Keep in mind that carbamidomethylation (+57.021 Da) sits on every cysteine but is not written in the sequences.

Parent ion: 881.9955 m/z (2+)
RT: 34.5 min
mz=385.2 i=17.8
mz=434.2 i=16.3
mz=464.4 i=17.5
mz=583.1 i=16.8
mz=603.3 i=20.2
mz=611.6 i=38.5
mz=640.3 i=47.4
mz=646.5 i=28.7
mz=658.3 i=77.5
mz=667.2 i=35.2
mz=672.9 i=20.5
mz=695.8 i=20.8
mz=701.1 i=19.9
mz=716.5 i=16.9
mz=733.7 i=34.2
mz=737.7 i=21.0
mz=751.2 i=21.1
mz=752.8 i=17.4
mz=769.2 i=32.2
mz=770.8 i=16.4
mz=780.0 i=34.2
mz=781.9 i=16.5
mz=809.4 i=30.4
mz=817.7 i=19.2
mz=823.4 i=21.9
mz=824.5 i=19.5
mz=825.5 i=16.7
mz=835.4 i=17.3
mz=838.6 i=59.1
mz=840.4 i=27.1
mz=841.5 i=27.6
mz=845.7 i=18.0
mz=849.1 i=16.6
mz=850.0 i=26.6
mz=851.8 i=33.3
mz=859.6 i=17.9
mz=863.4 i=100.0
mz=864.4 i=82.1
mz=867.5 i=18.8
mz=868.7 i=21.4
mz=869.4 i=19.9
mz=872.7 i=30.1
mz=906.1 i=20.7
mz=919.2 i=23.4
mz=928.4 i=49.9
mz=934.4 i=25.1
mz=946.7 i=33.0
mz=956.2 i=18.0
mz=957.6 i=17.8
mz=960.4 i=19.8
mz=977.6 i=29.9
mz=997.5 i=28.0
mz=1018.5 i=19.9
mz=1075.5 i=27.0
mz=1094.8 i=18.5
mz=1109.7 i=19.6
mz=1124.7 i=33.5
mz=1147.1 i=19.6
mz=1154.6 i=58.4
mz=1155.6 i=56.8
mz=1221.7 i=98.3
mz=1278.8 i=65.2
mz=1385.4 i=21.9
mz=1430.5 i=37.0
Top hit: ILEEGPPVAAKPEVWK
Probability: 99%
Chemical formula: C83H131N19O23 | Calculated mass: 1761.9665 Da | Share of listed intensity explained: 28%
Matched peaks:
* 658.3 = y5
* 928.4 = y8
* 1124.7 = y10
* 1221.7 = y11
* 611.6 = y11++
* 1278.8 = y12
* 769.2 = y14++
* 835.4 = b8
* 977.6 = b10
* 840.4 = y7-NH3
* 640.3 = y12++ or y5-H2O
* 872.7 = p-H2O++

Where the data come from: Sample conditions: organism: Thraustochytrium sp; strain: ATCC 26185; material: cells; treatment: NaCl 0 g/L. The digesting enzyme was trypsin. Ions fragmented via CID. The fragment scans are low resolution (about ±0.5 m/z).